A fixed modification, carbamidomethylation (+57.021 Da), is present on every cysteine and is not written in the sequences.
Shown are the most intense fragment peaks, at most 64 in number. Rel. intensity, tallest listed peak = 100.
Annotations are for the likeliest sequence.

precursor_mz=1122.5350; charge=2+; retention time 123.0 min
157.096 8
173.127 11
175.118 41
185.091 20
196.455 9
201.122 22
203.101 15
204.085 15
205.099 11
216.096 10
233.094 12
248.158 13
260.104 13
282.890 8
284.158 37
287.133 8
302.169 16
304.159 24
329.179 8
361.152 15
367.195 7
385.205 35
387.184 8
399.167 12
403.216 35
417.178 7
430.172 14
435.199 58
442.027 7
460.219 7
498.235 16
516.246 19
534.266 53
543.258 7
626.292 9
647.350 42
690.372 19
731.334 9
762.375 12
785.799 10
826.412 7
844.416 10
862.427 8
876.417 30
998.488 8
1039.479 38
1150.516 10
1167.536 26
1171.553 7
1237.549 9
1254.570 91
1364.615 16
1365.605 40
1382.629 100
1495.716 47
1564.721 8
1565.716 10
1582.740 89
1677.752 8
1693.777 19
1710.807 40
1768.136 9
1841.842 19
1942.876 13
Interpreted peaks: 175.12 is y1 +R, 304.16 is y2 +E, 435.20 is y3 +M, 534.27 is y4 +V, 647.35 is y5 +I, 762.38 is y6 +D, 876.42 is y7 +N, 1039.48 is y8 +Y, 1167.54 is y9 +Q, 1254.57 is y10 +S, 1382.63 is y11 +Q, 1495.72 is y12 +I, 1582.74 is y13 +S, 1841.84 is y15 +MQ, 1942.88 is y16 +T, 203.10 is b2 +TT, 302.17 is b3 +V, 403.22 is b4 +T, 862.43 is b8, 287.13 is y2-NH3, 1150.52 is y9-NH3, 1237.55 is y10-NH3, 1364.62 is y11-H2O, 1365.61 is y11-NH3, 1564.72 is y13-H2O, 1565.72 is y13-NH3, 185.09 is b2-H2O, 284.16 is b3-H2O, 385.21 is b4-H2O, 516.25 is b5-H2O, 731.33 is b7-H2O, 844.42 is b8-H2O, 173.13 is TV-CO internal, 201.12 is TV internal, 205.10 is TM-CO internal, 216.10 is QS internal, 233.09 is TM internal, 260.10 is MQ internal, 329.18 is QSI internal, 361.15 is TMQ internal, 460.22 is VTMQ internal
Possible sequences:
#1 TTVTMQSIQSQYNDIVMER | 0.99
Modified residues: none
Elemental formula: C93H154N26O34S2
Monoisotopic mass: 2243.0562 Da
Explained intensity: 80%
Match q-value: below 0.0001
Protein match: Desmoplakin b (LOC115591463, A0A671W225)
Residues: 1290-1308
Observed mass: 2243.055 Da
Residues the ladder does not order: M5-Q6

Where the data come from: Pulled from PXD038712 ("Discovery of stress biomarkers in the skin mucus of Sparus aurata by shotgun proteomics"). The sample was taken from Sparus aurata. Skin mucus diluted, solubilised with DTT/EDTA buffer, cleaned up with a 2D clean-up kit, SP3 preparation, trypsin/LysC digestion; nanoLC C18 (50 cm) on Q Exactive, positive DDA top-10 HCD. Recorded for this sample: material: skin mucus; treatment: hypoxia. Digestion enzyme: trypsin. Spectra from Q Exactive.